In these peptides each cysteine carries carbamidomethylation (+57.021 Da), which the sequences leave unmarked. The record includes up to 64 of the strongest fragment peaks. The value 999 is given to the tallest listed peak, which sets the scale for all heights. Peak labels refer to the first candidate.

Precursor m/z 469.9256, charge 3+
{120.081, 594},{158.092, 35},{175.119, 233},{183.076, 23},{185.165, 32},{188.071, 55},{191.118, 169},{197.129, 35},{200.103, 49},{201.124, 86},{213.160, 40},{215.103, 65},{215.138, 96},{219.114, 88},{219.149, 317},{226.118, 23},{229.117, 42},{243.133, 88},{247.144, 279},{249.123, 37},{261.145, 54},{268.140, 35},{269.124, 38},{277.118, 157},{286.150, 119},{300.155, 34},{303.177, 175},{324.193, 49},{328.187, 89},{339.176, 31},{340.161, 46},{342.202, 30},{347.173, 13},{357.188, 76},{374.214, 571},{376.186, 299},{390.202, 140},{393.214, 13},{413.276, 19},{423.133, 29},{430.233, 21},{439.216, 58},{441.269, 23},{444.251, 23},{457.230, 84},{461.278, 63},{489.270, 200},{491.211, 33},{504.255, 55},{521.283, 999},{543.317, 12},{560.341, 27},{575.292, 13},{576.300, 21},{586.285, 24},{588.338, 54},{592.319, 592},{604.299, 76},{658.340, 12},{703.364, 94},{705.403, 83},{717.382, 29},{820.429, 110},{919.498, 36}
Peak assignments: 521.283 [y4], 120.081 [Imm-F], 592.319 [y5], 374.214 [y3], 219.149 [a2], 376.186 [b3], 247.144 [b2], 175.119 [y1], 489.270 [b4], 303.177 [y2], 191.118 [internal-AF-CO], 277.118 [internal-FE], 390.202 [internal-FEL], 286.150 [y2-NH3], 820.429 [y7], 215.138 [internal-EL-CO], 703.364 [b6], 328.187 [internal-LVD], 243.133 [internal-EL], 219.114 [internal-AF], 201.124 [internal-DI-CO], 457.230 [internal-ELVD], 705.403 [y6], 357.188 [y3-NH3], 215.103 [internal-VD], 461.278 [a4], 504.255 [y4-NH3], 261.145 [y4^2], 588.338 [b5], 200.103 [internal-AQ], 324.193 [internal-ELV-H2O], 229.117 [internal-DI], 213.160 [internal-LV], 249.123 [internal-FE-CO], 919.498 [y8], 158.092 [y1-NH3], 300.155 [internal-DIA], 185.165 [internal-LV-CO], 342.202 [internal-ELV], 560.341 [a5], 441.269 [internal-LVDI], 575.292 [y5-NH3], 347.173 [internal-FAQ]
Assignment: VFELVDIAFAQR (prob. 99%)
Elemental formula: C66H102N16O18
Intensity explained: 91%
Bonds covered: 10 of 11
Protein: Ribosomal RNA small subunit methyltransferase A (ksgA, P9WH07)
Location: 233-244

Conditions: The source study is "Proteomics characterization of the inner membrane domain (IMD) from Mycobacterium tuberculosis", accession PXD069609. Sample source (organism): Mycobacterium tuberculosis TBR27. Sample details: material: inner membrane domain fraction; medium: Middlebrook 7H9 with OADC. The digest was prepared with trypsin. Spectrometer: Q Exactive.